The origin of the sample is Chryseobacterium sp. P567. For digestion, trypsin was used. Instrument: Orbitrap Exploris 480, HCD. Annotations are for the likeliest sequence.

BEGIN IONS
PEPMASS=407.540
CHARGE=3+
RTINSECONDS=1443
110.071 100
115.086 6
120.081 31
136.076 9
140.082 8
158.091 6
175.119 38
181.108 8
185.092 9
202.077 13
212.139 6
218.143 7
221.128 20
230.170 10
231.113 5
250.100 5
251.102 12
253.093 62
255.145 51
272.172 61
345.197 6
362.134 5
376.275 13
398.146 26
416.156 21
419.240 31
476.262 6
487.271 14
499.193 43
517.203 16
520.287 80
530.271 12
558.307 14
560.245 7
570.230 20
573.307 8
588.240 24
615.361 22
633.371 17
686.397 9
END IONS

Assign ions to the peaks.
110.07: imm(H), 520.29: y4, 253.09: b2, 272.17: y2, 255.15: y2-NH3, 499.19: b4-H2O, 175.12: y1, 120.08: imm(F), 419.24: y3, 398.15: b3-H2O, 588.24: b5, 615.36: y5-H2O, 416.16: b3, 570.23: b5-H2O, 633.37: y5, 517.20: b4, 686.40: y6-H2O, 136.08: imm(Y), 560.25: a5, 158.09: y1-NH3, 250.10: b4-H2O(2+)

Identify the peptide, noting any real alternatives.
#1 HDYTALTFPR	very high, 99%

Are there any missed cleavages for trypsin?
No missed cleavages.

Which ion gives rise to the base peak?
m/z 110.071 represents imm(H), namely the immonium ion of histidine.

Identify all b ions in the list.
b2, b3, b4 and b5.